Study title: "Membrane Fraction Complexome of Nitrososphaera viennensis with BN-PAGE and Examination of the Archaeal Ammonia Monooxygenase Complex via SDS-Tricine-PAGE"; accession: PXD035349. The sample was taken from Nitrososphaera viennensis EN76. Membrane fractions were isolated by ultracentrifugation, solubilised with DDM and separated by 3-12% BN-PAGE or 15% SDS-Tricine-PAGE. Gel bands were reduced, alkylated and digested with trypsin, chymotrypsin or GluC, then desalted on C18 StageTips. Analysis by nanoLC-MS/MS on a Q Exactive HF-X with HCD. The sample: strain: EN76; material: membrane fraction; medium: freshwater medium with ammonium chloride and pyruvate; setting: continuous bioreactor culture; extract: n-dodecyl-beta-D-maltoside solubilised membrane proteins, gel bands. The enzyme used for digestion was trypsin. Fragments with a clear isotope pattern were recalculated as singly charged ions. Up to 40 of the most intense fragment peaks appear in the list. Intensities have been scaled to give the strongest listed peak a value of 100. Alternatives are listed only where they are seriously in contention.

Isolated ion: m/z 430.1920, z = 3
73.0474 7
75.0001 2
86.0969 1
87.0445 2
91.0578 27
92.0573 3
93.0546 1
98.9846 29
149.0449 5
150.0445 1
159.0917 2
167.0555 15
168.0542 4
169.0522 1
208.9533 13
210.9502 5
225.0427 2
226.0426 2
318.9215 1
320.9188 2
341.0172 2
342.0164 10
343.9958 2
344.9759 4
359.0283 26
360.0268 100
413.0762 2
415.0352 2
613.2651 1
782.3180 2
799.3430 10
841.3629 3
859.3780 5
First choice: [Acetyl]-M[Oxidation]FPIHDDAER
Conf.: 0.60
Neutral mass: 1287.554 Da
Fragment matches:
799.3430	b6
86.0969	immonium L/I